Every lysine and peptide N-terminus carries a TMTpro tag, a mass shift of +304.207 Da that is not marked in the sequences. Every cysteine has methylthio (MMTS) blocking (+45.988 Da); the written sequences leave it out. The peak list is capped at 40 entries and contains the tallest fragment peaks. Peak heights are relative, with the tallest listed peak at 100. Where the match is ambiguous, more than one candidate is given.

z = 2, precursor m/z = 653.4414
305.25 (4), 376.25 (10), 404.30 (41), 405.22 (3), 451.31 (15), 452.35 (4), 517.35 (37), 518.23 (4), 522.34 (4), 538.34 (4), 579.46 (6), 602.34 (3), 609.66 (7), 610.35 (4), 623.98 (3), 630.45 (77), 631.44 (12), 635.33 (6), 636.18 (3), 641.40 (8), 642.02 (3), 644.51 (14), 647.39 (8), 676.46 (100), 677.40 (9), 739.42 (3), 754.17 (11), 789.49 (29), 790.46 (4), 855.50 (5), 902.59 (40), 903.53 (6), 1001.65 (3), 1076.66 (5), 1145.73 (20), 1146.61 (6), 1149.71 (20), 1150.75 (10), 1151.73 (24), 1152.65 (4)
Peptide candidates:
1. VILPGAK (99%)
Modified residues: only the fixed ones
Chemical formula: C49[13C]14H110N10[15N]4O14
Share of listed intensity explained: 73%
Bonds covered: 6 of 6
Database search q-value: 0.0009
Source protein: Sentrin-specific protease 6 (SENP6, Q9GZR1)
Residues: 305-311
Organism: Homo sapiens
Stretches of unproven order: none
Marked peaks:
305.25 4 ?
376.25 10 a1
404.30 41 b1
405.22 3 b1 isotope
451.31 15 y1
452.35 4 y1 isotope
517.35 37 b2
518.23 4 b2 isotope
522.34 4 y2
538.34 4 ?
579.46 6 y3
602.34 3 a3
609.66 7 ?
610.35 4 ?
623.98 3 ?
630.45 77 b3
631.44 12 b3 isotope
635.33 6 ?
636.18 3 ?
641.40 8 ?
642.02 3 ?
644.51 14 precursor-H2O++
647.39 8 ?
676.46 100 y4
677.40 9 y4 isotope
739.42 3 ?
754.17 11 ?
789.49 29 y5
790.46 4 y5 isotope
855.50 5 b6
902.59 40 y6
903.53 6 y6 isotope
1001.65 3 ?
1076.66 5 ?
1145.73 20 ?
1146.61 6 ?
1149.71 20 ?
1150.75 10 ?
1151.73 24 ?
1152.65 4 ?

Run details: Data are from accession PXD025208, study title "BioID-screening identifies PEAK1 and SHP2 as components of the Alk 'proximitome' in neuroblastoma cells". The specimen is from Homo sapiens. Experimental condition: strain: neuroblastoma cell line expressing inducible ALK-BirA*; material: cells; extract: streptavidin pull-down of biotinylated proteins. Enzymatic digestion was performed using trypsin. Instrument and fragmentation method: Orbitrap Fusion Lumos, CID. Expect fragment mass errors of up to 0.5 m/z.